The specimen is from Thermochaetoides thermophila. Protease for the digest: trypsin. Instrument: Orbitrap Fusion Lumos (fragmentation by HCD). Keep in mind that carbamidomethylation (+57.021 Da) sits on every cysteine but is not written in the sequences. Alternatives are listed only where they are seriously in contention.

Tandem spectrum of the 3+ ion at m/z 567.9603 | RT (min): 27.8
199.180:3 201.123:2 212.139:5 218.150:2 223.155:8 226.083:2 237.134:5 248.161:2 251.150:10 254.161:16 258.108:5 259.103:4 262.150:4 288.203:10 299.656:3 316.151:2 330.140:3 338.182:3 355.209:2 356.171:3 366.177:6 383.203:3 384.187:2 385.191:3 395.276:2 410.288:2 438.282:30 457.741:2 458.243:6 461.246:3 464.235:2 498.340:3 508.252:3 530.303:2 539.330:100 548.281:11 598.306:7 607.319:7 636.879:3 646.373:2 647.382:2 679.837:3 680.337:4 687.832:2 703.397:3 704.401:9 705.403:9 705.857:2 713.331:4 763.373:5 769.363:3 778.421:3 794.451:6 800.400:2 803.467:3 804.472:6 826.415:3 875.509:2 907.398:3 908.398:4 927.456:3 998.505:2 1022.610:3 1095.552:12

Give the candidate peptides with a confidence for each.
HLGAEVPATLDHQASR (near certain, 99%)

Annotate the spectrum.
a2 (223.155); b2 (251.150); int(GAE) (258.108); y2 (262.150); y5^2 (299.656); int(LDH) (366.177); y4 (461.246); y8^2 (464.235); b5 (508.252); y10^2 (548.281); y5 (598.306); b6 (607.319); y6 (713.331); y7 (826.415); y8 (927.456); y9 (998.505); y10 (1095.552)

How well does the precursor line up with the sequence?
Theoretical m/z 567.9604; mass error -0.2 ppm.

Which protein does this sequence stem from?
C2H2-type domain-containing protein (CTHT_0050780, G0SD46, Chaetomium thermophilum), residues 496 to 511.